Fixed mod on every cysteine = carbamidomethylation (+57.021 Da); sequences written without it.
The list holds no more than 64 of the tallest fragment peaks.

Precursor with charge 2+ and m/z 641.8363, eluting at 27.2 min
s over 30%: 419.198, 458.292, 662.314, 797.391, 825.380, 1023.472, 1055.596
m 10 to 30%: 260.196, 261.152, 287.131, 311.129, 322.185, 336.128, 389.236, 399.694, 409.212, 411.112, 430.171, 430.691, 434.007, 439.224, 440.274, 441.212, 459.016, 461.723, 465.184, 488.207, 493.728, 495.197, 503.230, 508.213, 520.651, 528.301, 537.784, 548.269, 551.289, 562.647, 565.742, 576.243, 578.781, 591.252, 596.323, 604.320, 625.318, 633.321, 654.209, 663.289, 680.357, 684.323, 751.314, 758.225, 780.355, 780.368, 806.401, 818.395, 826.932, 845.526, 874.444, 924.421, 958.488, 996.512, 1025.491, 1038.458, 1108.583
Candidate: RFDVSGYPTIK
Certainty: low, 50%
Also possible: RFDVSGYPTLK - low, 50%
Observed mass: 1281.658 Da
Explained peaks (first sequence): 825.380 b_7; 662.314 b_6; 1023.472 b_9; 458.292 y_4; 419.198 b_3; 260.196 y_2; 633.321 precursor-NH3++; 461.723 b_8++; 503.230 b_9-H2O++; 604.320 y_5-NH3; 1108.583 y_10-H2O; 440.274 y_4-H2O

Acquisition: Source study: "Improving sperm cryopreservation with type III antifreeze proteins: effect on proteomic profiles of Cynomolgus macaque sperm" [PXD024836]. Conditions of this sample: organism: Macaca fascicularis; material: sperm. The digest was prepared with trypsin. Note that the instrument was timsTOF Pro.